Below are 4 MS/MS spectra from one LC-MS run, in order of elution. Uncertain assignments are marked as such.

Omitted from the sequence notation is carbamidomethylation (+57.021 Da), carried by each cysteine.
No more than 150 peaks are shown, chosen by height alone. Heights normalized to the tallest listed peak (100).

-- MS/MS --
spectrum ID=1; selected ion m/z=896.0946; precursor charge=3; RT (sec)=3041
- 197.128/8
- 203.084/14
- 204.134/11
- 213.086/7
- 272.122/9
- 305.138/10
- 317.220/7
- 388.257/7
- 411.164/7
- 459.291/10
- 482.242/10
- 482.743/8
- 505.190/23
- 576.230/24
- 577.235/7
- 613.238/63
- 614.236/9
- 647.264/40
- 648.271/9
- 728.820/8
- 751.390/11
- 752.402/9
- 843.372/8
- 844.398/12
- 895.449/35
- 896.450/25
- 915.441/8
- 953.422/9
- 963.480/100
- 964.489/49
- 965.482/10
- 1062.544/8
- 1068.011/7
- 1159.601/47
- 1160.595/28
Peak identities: none made
Hits: none found

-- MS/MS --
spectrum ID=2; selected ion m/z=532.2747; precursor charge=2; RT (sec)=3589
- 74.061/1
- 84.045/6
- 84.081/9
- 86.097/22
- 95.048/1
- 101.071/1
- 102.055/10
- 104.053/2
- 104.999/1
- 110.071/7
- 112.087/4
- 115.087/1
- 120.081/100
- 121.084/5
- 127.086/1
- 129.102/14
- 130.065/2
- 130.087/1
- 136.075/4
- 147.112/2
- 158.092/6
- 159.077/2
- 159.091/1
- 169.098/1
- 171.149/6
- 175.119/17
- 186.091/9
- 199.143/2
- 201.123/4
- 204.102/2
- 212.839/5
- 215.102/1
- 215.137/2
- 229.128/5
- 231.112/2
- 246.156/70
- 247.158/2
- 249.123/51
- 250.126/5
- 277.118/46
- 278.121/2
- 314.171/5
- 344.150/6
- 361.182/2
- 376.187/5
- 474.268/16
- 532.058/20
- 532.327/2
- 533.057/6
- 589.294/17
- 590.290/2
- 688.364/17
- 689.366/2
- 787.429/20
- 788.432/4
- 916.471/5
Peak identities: {"84.045": "E-H2O immonium", "86.097": "L/I immonium", "102.055": "E immonium", "120.081": "F immonium", "121.084": "F immonium 13C", "171.149": "internal VV-CO", "199.143": "internal VV", "215.102": "internal VD", "229.128": "y2-NH3", "246.156": "y2", "247.158": "y2 13C", "249.123": "a2", "250.126": "a2 13C", "277.118": "b2", "278.121": "b2 13C", "314.171": "internal VVD", "361.182": "y3", "376.187": "b3", "474.268": "y4", "589.294": "y5", "688.364": "y6", "689.366": "y6 13C", "787.429": "y7", "788.432": "y7 13C", "916.471": "y8"}
Hits:
#1 FEVVDLDGR[+14.0157], probability 0.25
#2 FEVVDLD[+14.0157]GR, probability 0.20

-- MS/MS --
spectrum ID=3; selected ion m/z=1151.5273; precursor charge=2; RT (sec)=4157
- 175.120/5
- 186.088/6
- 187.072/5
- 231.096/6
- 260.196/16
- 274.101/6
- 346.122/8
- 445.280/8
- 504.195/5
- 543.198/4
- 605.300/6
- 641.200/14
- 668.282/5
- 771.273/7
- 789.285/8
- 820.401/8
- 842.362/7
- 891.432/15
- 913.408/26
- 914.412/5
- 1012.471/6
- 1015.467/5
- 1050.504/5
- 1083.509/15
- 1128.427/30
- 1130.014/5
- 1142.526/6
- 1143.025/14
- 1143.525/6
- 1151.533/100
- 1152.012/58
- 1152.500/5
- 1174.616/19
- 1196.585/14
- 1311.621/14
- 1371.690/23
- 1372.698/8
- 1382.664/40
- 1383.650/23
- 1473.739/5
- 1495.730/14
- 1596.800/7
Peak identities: none made
Hits: not identified

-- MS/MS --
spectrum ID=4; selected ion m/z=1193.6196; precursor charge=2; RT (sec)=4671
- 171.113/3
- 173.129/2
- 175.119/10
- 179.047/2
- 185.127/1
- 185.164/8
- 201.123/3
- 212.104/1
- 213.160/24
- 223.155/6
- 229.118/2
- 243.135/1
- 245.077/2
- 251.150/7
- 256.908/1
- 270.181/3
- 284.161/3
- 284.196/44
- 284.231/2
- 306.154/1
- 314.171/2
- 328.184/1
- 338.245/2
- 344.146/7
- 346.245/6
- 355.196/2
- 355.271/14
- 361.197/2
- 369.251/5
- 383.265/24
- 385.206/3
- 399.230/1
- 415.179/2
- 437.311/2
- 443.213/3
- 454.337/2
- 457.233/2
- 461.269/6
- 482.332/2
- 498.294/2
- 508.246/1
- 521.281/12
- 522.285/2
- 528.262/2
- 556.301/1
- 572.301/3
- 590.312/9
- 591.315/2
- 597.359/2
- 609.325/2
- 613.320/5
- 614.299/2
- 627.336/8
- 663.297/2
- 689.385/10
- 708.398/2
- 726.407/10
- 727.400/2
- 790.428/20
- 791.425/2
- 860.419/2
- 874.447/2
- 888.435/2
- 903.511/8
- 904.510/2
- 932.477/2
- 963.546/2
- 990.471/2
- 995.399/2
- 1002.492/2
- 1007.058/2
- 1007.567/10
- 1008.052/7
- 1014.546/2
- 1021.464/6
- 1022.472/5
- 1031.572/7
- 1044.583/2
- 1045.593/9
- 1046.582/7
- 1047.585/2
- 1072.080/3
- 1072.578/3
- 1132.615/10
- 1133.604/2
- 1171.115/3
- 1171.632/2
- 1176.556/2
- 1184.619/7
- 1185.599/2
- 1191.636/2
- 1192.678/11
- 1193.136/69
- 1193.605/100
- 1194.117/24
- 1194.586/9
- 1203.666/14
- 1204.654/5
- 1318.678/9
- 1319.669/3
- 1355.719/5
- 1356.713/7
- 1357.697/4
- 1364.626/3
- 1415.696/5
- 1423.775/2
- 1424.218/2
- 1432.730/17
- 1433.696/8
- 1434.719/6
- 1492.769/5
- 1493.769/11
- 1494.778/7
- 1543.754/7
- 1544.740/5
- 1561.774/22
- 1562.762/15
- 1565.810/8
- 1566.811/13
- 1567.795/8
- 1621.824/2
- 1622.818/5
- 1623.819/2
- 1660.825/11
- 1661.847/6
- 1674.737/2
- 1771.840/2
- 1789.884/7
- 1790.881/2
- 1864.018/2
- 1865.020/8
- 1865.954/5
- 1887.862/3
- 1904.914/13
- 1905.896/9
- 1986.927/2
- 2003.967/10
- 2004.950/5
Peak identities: {"171.113": "internal AV", "173.129": "internal TV-CO", "185.127": "internal LA", "185.164": "a2", "201.123": "internal TV", "213.160": "b2", "229.118": "internal T[+27.9949]V", "245.077": "internal DT[+27.9949]", "270.181": "internal AVV", "284.196": "b3", "314.171": "internal VVD", "344.146": "internal VDT[+27.9949]", "346.245": "y3", "355.271": "a4", "383.265": "b4", "385.206": "internal AVVD", "415.179": "internal VEDA", "443.213": "internal VVDT[+27.9949]", "454.337": "a5", "461.269": "y4", "482.332": "b5", "572.301": "y5-H2O", "590.312": "y5", "591.315": "y5 13C", "597.359": "b6", "689.385": "y6", "708.398": "b7-H2O", "726.407": "b7", "790.428": "y7", "791.425": "y7 13C", "903.511": "y8", "904.510": "y8 13C", "1002.492": "y18(2+)", "1014.546": "y9-NH3", "1031.572": "y9", "1132.615": "y10", "1184.619": "p-H2O(2+)", "1203.666": "y11", "1318.678": "y12", "1415.696": "y13-NH3", "1432.730": "y13", "1543.754": "y14-H2O", "1561.774": "y14", "1660.825": "y15", "1771.840": "y16-H2O", "1789.884": "y16", "1790.881": "y16 13C", "1887.862": "y17-NH3", "1904.914": "y17", "1986.927": "y18-NH3", "2003.967": "y18"}
Hits:
#1 VLAVVDT[+27.9949]VENDATQITVEDAKK, probability 0.90

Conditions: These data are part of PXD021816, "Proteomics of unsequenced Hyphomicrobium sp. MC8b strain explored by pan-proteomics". The sample was taken from Hyphomicrobium sp. MC8b. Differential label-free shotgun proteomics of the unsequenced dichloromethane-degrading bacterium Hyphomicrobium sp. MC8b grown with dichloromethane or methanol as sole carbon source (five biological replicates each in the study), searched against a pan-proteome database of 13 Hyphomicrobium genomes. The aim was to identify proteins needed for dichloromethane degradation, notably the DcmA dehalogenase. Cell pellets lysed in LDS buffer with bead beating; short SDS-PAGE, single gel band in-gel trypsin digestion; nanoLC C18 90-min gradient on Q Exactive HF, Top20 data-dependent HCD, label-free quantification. Sample details: strain: MC8b; material: cells; medium: mineral minimal medium; time: exponential phase; genome: PRJEB40967. Peptides were generated by digestion with trypsin. Analysis was carried out on Q Exactive HF.